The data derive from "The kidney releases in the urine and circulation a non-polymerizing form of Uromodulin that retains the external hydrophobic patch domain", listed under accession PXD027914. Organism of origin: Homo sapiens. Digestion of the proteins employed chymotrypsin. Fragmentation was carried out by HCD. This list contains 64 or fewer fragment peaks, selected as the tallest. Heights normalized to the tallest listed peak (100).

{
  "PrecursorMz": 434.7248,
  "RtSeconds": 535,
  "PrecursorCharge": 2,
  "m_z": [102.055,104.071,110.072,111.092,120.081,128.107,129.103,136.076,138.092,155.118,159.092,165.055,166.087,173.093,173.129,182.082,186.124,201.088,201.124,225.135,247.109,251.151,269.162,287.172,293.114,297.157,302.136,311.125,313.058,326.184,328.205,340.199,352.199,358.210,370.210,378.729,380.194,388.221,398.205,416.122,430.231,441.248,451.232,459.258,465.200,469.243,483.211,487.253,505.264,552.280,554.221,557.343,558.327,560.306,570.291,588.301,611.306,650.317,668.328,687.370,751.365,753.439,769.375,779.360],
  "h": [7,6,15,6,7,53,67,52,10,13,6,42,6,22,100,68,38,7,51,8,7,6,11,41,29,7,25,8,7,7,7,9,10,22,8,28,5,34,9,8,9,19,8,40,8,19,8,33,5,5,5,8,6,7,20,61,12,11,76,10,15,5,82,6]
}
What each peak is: 182.082 y_1 +Y | 311.125 y_2 +E | 483.211 y_4 +TA | 611.306 y_5 +K | 668.328 y_6 +G | 769.375 y_7 +T | 201.124 b_2 +VT | 558.327 b_6 | 687.370 b_7 +E | 293.114 y_2-H2O | 465.200 y_4-H2O | 650.317 y_6-H2O | 751.365 y_7-H2O | 173.129 a_2 | 269.162 int(TGK-H2O) | 287.172 int(TGK) | 302.136 int(TAE) | 358.210 int(GKTA) | 388.221 int(TGKT) | 430.231 int(KTAE) | 102.055 imm(E) | 136.076 imm(Y)
Peptide call: VTGKTAEY
Reliability: secure
Lower-ranked matches: n/a
PTMs: none | Chemical formula: C38H61N9O14 | Error: +1.4 ppm | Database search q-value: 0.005 | Species: Homo sapiens | Precursor neutral mass: 867.435 Da | Stretches of unproven order: T5-A6